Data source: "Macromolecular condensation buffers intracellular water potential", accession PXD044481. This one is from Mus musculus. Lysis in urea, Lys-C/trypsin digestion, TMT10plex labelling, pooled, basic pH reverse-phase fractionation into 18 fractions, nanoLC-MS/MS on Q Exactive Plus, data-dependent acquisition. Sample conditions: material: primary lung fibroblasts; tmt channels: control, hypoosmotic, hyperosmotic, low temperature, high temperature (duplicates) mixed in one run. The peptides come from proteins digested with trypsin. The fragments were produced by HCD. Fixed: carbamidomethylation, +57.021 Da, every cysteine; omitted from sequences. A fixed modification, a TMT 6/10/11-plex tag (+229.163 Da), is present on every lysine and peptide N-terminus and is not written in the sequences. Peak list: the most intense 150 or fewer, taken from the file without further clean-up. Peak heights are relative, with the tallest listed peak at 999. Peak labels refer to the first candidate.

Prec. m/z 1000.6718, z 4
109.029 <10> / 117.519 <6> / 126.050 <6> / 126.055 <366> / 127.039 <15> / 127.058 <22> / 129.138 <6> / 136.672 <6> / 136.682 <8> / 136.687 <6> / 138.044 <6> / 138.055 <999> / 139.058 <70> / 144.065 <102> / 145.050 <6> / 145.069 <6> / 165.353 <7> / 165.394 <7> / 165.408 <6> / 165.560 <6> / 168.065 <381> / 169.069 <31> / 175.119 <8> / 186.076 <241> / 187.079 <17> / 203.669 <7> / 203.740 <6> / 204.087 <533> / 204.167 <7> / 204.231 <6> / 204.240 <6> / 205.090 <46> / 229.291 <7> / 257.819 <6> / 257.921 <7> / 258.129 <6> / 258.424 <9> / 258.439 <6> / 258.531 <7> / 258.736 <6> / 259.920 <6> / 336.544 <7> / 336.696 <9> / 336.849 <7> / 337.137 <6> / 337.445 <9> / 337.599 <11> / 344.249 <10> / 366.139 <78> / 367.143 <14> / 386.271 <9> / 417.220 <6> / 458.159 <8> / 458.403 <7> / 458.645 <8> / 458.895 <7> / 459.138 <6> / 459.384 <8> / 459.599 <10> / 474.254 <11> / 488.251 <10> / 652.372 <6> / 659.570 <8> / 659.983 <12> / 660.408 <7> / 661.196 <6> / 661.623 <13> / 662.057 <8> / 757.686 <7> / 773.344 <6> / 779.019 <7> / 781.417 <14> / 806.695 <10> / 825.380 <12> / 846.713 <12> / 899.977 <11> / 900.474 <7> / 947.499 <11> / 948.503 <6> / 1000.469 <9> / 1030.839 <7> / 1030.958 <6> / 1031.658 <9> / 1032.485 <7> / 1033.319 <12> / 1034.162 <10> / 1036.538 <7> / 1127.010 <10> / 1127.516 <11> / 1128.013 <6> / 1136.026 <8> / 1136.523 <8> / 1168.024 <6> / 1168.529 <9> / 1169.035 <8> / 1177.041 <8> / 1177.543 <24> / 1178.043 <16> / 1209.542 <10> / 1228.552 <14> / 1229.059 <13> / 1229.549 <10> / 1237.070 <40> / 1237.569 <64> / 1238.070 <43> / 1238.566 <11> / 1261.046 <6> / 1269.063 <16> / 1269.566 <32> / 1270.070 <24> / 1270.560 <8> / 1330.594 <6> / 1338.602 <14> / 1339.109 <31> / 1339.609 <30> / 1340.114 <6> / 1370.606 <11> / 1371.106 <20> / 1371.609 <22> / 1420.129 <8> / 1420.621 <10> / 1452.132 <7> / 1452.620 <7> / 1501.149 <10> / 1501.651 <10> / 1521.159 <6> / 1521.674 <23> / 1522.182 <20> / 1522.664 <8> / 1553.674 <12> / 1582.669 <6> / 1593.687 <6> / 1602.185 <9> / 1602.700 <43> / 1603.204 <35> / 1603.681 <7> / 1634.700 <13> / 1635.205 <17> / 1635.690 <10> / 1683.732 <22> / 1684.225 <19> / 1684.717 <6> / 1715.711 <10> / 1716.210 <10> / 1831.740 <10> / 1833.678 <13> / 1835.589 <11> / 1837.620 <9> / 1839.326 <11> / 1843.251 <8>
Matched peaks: none made
Peptide matches: not identified